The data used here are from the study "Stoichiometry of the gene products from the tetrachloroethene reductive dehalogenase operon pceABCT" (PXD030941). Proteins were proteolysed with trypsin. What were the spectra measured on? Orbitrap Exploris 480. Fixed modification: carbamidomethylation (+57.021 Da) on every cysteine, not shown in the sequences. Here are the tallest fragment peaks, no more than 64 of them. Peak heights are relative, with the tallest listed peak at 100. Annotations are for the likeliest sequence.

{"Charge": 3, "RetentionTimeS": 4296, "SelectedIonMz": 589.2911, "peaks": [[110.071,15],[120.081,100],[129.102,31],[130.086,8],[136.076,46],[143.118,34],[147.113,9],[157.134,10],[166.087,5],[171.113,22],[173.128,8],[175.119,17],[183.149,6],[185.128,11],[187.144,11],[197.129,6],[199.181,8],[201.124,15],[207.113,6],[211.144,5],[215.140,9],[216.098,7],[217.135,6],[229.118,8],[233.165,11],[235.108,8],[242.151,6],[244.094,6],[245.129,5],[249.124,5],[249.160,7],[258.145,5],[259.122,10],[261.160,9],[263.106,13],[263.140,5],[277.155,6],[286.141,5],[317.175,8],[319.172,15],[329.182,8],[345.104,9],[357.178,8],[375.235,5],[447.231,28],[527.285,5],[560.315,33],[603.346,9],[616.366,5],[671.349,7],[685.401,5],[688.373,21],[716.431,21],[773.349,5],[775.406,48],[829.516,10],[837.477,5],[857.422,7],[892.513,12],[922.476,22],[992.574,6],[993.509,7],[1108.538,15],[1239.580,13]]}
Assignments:
F immonium	120.081
a2	143.118
b2	171.113
y1	175.119
int. FS-CO	207.113
int. SQ	216.098
int. FS	235.108
b3	242.151
int. ADG	244.094
int. VAD	286.141
y3	319.172
a4	329.182
b4	357.178
y4	447.231
b6	527.285
y5	560.315
y6-NH3	671.349
y6	688.373
b8	773.349
y7	775.406
y8	922.476
y9	993.509
y10	1108.538
y11	1239.580
Shortlist: {"AVADGLMDAFSQLQSGR": "99%"}
Mods: none; Chemical formula: C74H120N22O26S; Calculated monoisotopic mass: 1764.8465 Da; Cleavages seen: 13 of 16; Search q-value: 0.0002; Observed mass: 1764.851 Da; Cleavage: one end was not made by the enzyme; Order not shown by the fragments: A1-V2, G5-L6, S15-G16